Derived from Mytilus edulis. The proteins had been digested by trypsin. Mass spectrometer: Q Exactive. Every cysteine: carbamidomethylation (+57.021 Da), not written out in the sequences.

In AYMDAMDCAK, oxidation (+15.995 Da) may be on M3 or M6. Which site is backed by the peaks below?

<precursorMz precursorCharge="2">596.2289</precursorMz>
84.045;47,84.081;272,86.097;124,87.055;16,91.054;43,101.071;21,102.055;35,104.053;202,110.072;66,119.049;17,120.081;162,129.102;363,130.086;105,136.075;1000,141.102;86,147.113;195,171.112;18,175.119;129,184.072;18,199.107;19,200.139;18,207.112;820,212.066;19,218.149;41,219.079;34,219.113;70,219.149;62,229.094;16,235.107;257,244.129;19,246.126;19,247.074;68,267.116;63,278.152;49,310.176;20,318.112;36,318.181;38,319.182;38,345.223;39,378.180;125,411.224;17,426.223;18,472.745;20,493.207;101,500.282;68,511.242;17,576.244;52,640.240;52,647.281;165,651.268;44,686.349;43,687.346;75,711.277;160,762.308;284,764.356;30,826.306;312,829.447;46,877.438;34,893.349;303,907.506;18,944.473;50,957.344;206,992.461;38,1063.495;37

Answer: M6 (AYMDAM[Oxidation]DCAK). Modification at M6 explains y5 at 640.240, y6 at 711.277 and y7 at 826.306; modification at M3 does not.

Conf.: very high, 99%
Annotated peaks:
| m/z | ion |
|---|---|
| 147.113 | y1 |
| 218.149 | y2 |
| 378.180 | y3 |
| 493.207 | y4 |
| 640.240 | y5 |
| 711.277 | y6 |
| 826.306 | y7 |
| 957.344 | y8 |
| 235.107 | b2 |
| 129.102 | y1-18 |
| 130.086 | y1-17 |
| 576.244 | y5-64 |
| 647.281 | y6-64 |
| 762.308 | y7-64 |
| 893.349 | y8-64 |
| 207.112 | a2 |
| 219.079 | internal AM[Oxidation] |
| 247.074 | internal MD |
| 318.112 | internal MDA |
| 84.081 | Imm-K-17 |
| 104.053 | Imm-M |
| 136.075 | Imm-Y |
Probably co-isolated: KADLIVCGCR, 2+, precursor 596.30. Ions: y1 175.119, b2 200.139, y5 651.268, y6 764.356, y7 877.438, y8 992.461, y9 1063.495